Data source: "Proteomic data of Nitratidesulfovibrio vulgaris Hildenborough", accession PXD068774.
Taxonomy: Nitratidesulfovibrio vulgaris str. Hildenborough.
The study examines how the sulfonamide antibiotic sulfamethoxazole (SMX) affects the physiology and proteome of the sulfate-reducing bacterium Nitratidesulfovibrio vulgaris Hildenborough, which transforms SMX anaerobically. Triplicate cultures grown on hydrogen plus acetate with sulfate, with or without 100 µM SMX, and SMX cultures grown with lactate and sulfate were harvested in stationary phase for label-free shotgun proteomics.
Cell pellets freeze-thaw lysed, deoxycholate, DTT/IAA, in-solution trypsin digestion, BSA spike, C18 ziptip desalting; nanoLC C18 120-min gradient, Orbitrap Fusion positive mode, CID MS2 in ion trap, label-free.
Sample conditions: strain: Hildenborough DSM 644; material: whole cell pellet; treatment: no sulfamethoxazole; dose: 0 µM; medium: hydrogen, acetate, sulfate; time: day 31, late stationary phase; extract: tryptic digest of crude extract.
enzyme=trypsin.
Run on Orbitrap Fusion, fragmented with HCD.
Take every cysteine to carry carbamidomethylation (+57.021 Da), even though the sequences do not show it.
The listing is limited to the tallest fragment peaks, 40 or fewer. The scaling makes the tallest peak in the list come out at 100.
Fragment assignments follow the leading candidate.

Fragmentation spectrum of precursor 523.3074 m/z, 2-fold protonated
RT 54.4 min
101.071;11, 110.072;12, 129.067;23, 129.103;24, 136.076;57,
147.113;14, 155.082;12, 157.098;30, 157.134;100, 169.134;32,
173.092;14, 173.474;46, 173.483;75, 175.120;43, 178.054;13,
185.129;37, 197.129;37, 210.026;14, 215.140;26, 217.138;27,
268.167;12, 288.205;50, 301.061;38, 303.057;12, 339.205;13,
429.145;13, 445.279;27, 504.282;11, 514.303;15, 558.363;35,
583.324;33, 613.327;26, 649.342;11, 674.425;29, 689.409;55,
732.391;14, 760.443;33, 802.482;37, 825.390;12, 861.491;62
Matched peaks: {"y1": 147.113, "y4": 445.279, "y5": 558.363, "y6": 689.409, "y7": 760.443, "y8": 861.491, "b2": 185.129, "y1-H2O": 129.103, "b3-H2O": 268.167, "b4-H2O": 339.205, "b6-H2O": 583.324, "a2": 157.134, "prec-H2O^2+": 514.303, "Imm-Q": 101.071}
Proposed peptides:
* ALTAMLVQAK [99%]
Chemical formula: C46H84N12O13S
Intensity explained: 40%
Bonds covered: 6 of 9
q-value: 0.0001
Protein: Rubrerythrin diiron-binding domain-containing protein (DVU_2398, Q729F3)
Location: 152-161
Taxon: Nitratidesulfovibrio vulgaris
Observed mass: 1044.600 Da
Order not fixed by the main ion series: A1-L2, V7-A9